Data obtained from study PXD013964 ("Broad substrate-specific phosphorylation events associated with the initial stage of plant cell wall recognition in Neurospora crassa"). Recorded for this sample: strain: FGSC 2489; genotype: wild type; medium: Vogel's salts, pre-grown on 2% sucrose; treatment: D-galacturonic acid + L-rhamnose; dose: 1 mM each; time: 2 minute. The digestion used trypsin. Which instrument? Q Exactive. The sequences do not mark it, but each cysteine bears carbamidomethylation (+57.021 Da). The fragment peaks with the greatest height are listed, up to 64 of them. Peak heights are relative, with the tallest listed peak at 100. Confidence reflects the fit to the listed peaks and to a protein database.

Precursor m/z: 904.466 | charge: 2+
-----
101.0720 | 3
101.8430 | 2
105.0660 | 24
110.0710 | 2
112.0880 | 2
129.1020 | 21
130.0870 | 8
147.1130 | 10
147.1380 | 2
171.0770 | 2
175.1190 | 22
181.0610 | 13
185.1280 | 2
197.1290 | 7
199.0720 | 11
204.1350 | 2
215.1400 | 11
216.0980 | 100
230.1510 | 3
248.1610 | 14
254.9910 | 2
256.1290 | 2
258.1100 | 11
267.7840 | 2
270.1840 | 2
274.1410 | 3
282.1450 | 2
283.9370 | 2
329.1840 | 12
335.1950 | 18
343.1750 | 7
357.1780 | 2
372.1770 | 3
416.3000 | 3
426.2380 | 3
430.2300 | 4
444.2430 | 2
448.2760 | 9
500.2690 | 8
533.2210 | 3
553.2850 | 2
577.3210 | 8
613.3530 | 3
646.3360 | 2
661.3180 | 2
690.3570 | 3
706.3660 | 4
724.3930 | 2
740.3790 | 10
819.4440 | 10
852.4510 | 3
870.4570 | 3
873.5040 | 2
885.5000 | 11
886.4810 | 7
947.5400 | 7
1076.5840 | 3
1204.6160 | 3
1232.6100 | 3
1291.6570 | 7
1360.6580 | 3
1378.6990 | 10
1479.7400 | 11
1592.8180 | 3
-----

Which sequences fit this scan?
SQITSSQEKIEELSTK
Est. probability: 99%

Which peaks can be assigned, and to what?
imm(Q) (101.07) | y1-H2O (129.10) | y1-NH3 (130.09) | y1 (147.11) | internal IT-H2O (197.13) | b2-NH3 (199.07) | internal IT (215.14) | b2 (216.10) | y2-H2O (230.15) | y2 (248.16) | internal QE (258.11) | b3 (329.18) | y3 (335.20) | internal IEE (372.18) | b4 (430.23) | y4 (448.28) | internal EKIE (500.27) | y5 (577.32) | y11^2+ (646.34) | y6 (706.37) | y13^2+ (740.38) | y7 (819.44) | y15-NH3^2+ (852.45) | y8 (947.54) | y9 (1076.58) | y11 (1291.66) | b12 (1360.66) | y12 (1378.70) | y13 (1479.74) | y14 (1592.82)